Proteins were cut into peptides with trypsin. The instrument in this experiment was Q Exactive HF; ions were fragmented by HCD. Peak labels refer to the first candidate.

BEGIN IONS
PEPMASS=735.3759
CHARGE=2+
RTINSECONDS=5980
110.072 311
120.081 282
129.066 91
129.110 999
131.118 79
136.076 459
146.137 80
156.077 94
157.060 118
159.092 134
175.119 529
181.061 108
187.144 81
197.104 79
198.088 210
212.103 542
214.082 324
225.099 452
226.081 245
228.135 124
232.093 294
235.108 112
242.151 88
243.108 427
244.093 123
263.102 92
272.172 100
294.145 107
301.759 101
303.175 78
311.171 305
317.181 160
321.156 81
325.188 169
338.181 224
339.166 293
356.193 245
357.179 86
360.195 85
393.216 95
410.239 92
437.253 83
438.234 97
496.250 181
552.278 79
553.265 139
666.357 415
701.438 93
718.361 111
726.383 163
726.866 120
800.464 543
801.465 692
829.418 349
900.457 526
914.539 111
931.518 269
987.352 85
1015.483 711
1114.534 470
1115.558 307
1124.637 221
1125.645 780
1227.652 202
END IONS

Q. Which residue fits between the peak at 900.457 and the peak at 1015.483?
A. The two peaks differ by 115.026; this matches aspartate (D), residue mass 115.027.

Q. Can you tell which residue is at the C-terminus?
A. Arginine, symbol R.

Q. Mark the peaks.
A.
mz,ion
175.119,y1+
338.181,y2+
496.250,y4+
666.357,y6+
829.418,y7+
900.457,y8+
1015.483,y9+
243.108,b2+
356.193,b3+
321.156,y2-NH3+
225.099,b2-H2O+
226.081,b2-NH3+
339.166,b3-NH3+
437.253,b4-H2O+
438.234,b4-NH3+
552.278,b5-H2O+
553.265,b5-NH3+
726.866,precursor-NH3++
228.135,int. NI
235.108,int. AY
136.076,imm Y

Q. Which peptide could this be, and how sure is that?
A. QNIVDAYGIGTYR
Confidence: 99%

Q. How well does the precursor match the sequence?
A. The m/z calculates to 735.3728, so the error is +4.2 ppm.

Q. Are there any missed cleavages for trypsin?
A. None present.